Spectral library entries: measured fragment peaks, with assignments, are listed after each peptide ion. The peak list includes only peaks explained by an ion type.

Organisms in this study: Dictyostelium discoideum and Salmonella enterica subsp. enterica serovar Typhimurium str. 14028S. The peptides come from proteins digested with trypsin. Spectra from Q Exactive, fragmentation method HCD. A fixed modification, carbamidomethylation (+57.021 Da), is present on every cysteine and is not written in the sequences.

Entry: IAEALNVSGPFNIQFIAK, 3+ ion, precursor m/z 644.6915
102.055: 92 (immonium E)
120.081: 1000 (immonium F)
129.102: 167 (y1-H2O)
147.112: 120 (y1)
157.133: 312 (a2)
185.128: 364 (b2)
200.138: 101 (y2-H2O)
218.149: 181 (y2)
228.133: 106 (internal LN)
242.149: 99 (internal IQ)
245.128: 81 (internal PF)
314.169: 87 (b3)
385.203: 104 (b4)
478.304: 164 (y4)
606.359: 199 (y5)
833.473: 366 (y7)
1077.601: 105 (y9)
1221.639: 141 (y11)
ID confidence: very strong